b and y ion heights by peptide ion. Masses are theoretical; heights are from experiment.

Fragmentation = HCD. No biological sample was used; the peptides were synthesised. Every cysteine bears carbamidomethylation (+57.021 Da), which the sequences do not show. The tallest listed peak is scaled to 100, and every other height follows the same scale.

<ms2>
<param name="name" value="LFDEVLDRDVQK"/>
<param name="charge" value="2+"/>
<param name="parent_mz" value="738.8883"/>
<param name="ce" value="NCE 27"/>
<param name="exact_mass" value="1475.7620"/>
<x>147.113 261.160 275.171 374.240 376.187 486.777 489.267 505.229 551.299 552.272 601.806 604.298 608.812 645.368 665.836 682.346 717.382 760.395 832.409 873.479 972.547 988.510 1101.590 1103.537 1202.605 1216.617 1330.664 1363.685</x>
<int>89 57 58 69 54 10 11 57 83 19 10 36 83 84 15 90 13 64 23 100 47 10 23 78 87 84 76 8</int>
<ann>"y1" "b2" "y2" "y3" "b3" "y8 2+" "y4" "b4" "y9 2+" "b9 2+" "b10 2+" "b5" "y10 2+" "y5" "b11 2+" "y11 2+" "b6" "y6" "b7" "y7" "y8" "b8" "y9" "b9" "b10" "y10" "b11" "y11"</ann>
</ms2>

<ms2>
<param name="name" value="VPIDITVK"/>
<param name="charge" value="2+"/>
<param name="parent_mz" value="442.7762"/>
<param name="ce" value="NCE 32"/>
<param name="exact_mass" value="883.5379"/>
<x>147.113 197.128 246.181 347.229 393.242 425.239 460.313 575.340 639.371 688.424 785.477</x>
<int>15 8 8 12 100 7 13 49 3 47 29</int>
<ann>"y1" "b2" "y2" "y3" "y7 2+" "b4" "y4" "y5" "b6" "y6" "y7"</ann>
</ms2>

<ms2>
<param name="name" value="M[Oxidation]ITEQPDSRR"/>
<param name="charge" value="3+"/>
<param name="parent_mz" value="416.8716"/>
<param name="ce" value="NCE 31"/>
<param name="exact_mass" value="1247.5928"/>
<x>175.119 209.630 261.127 315.670 362.174 379.699 418.252 444.220 494.744 533.279 551.286 630.332</x>
<int>33 100 7 36 11 27 12 23 91 12 23 12</int>
<ann>"y1" "y3 2+" "b2" "y5 2+" "b3" "y6 2+" "y3" "y7 2+" "y8 2+" "y4" "y9 2+" "y5"</ann>
</ms2>

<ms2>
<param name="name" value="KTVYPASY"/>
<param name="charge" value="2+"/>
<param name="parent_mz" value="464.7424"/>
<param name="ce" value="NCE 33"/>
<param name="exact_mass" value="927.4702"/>
<x>182.081 230.150 269.113 295.171 329.218 340.150 437.203 492.282 589.334 600.266 660.372 747.404</x>
<int>100 4 62 4 6 2 13 44 2 2 20 10</int>
<ann>"y1" "b2" "y2" "b5 2+" "b3" "y3" "y4" "b4" "b5" "y5" "b6" "b7"</ann>
</ms2>

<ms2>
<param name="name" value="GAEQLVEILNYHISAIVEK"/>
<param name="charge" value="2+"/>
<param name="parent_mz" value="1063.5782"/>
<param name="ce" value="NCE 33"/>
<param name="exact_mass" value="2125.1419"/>
<x>129.066 147.113 258.108 276.155 375.224 386.167 488.308 499.251 559.345 598.320 643.859 646.377 700.401 727.362 759.461 764.922 814.456 840.446 870.998 896.520 953.530 1059.583 1067.573 1173.626 1230.636 1286.710 1367.695 1399.794 1480.779 1528.837 1567.812 1627.905 1740.990</x>
<int>32 20 100 32 48 58 18 75 15 40 5 65 5 40 28 6 8 28 7 51 10 31 2 55 6 64 11 34 6 50 2 25 6</int>
<ann>"b2" "y1" "b3" "y2" "y3" "b4" "y4" "b5" "y5" "b6" "y11 2+" "y6" "y12 2+" "b7" "y7" "y13 2+" "y14 2+" "b8" "y15 2+" "y8" "b9" "y9" "b10" "y10" "b11" "y11" "b12" "y12" "b13" "y13" "b14" "y14" "y15"</ann>
</ms2>

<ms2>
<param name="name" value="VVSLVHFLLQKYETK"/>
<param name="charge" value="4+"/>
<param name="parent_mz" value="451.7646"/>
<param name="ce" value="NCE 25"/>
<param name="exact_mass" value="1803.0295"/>
<x>147.113 199.144 248.160 436.243 455.256 469.266 506.961 511.798 535.971 540.266 568.994 585.332 653.861 668.361 703.396 759.938 796.420 803.454 909.504 1022.588 1169.656</x>
<int>2 12 12 4 2 9 6 1 100 6 29 8 23 5 20 6 2 11 1 1 1</int>
<ann>"y1" "b2" "y2" "y10 3+" "y7 2+" "y11 3+" "y12 3+" "y8 2+" "y13 3+" "y4" "y14 3+" "y9 2+" "y10 2+" "y5" "y11 2+" "y12 2+" "y6" "y13 2+" "y7" "y8" "y9"</ann>
</ms2>

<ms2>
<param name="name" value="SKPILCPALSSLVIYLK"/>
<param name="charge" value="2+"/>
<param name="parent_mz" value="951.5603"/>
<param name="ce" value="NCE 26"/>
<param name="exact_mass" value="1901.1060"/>
<x>216.134 423.260 426.271 539.355 699.386 843.997 922.561 1203.735 1363.765 1476.849</x>
<int>8 8 4 12 17 100 4 38 21 12</int>
<ann>"b2" "y3" "b4" "b5" "b6" "y15 2+" "y8" "y11" "y12" "y13"</ann>
</ms2>

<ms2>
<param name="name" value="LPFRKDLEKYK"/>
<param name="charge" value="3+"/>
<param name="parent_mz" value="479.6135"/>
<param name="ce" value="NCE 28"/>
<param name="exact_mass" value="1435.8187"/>
<x>147.113 211.144 310.176 340.703 379.221 438.271 564.332 567.314 613.848 645.864 662.375 680.398 757.436</x>
<int>4 3 4 2 7 2 3 2 25 3 100 3 1</int>
<ann>"y1" "b2" "y2" "y5 2+" "b6 2+" "y3" "b9 2+" "y4" "y9 2+" "b10 2+" "y10 2+" "y5" "b6"</ann>
</ms2>

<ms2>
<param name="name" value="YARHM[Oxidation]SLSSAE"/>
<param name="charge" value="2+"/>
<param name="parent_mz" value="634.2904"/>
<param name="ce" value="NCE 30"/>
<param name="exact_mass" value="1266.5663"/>
<x>148.060 219.098 306.130 381.671 391.209 393.162 438.213 481.729 517.240 525.245 528.268 552.759 560.764 675.303 875.419</x>
<int>100 75 23 38 25 25 49 95 29 78 32 34 85 40 58</int>
<ann>"y1" "y2" "y3" "b6 2+" "b3" "y4" "b7 2+" "b8 2+" "y9 2+" "b9 2+" "b4" "y10 2+" "b10 2+" "b5" "b7"</ann>
</ms2>

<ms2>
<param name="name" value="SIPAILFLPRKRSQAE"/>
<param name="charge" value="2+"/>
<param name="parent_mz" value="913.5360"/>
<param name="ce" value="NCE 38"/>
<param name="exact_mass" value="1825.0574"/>
<x>148.060 201.123 298.176 369.213 434.188 482.297 486.273 542.815 590.289 616.349 672.891 696.946 718.384 729.433 740.462 804.491 813.478 840.009 971.538 1084.622 1231.691 1344.775 1457.859 1625.949</x>
<int>8 14 8 14 3 7 4 4 6 5 4 3 10 5 4 6 100 3 10 3 12 9 3 8</int>
<ann>"y1" "b2" "b3" "b4" "y4" "b5" "y8 2+" "y9 2+" "y5" "y10 2+" "y11 2+" "b12 2+" "y6" "y12 2+" "b13 2+" "b14 2+" "y14 2+" "b15 2+" "y8" "y9" "y10" "y11" "y12" "y14"</ann>
</ms2>

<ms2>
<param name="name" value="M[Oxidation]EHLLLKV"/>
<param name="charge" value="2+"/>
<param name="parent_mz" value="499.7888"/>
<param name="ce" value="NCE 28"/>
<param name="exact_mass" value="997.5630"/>
<x>118.086 246.181 277.085 320.660 359.265 361.750 414.144 441.249 472.349 527.228 585.433 640.312 722.492 753.396 851.535 881.491</x>
<int>10 48 7 1 11 13 19 8 9 32 8 75 15 100 4 5</int>
<ann>"y1" "y2" "b2" "b5 2+" "y3" "y6 2+" "b3" "b7 2+" "y4" "b4" "y5" "b5" "y6" "b6" "y7" "b7"</ann>
</ms2>

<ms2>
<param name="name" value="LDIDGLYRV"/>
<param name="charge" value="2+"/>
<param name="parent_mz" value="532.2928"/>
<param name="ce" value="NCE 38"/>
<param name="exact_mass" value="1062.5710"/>
<x>118.086 229.118 274.187 437.251 514.251 550.335 607.356 722.383 835.467 950.494</x>
<int>2 39 6 14 2 5 100 84 47 40</int>
<ann>"y1" "b2" "y2" "y3" "b5" "y4" "y5" "y6" "y7" "y8"</ann>
</ms2>

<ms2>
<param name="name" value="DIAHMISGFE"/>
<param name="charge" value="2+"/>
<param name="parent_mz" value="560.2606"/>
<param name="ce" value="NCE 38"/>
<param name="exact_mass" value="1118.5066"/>
<x>148.060 229.118 295.129 300.155 352.150 437.214 439.182 568.255 681.339 768.371 825.392 972.461</x>
<int>100 10 24 1 1 89 1 66 19 5 12 2</int>
<ann>"y1" "b2" "y2" "b3" "y3" "b4" "y4" "b5" "b6" "b7" "b8" "b9"</ann>
</ms2>

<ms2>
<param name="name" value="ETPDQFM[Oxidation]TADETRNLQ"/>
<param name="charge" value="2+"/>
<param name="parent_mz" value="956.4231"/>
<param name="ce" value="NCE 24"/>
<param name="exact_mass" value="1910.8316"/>
<x>147.076 231.098 260.160 374.203 530.305 571.236 631.352 718.304 735.338 760.395 826.846 841.378 865.340 875.422 883.388 891.902 946.459 1037.424 1047.506 1194.542 1341.610 1469.669 1681.749</x>
<int>6 2 3 2 5 3 7 3 3 6 2 100 3 11 7 3 7 1 10 8 7 1 2</int>
<ann>"y1" "b2" "y2" "y3" "y4" "b5" "y5" "b6" "y12 2+" "y6" "b14 2+" "y14 2+" "b7" "y7" "b15 2+" "y15 2+" "y8" "b9" "y9" "y10" "y11" "y12" "y14"</ann>
</ms2>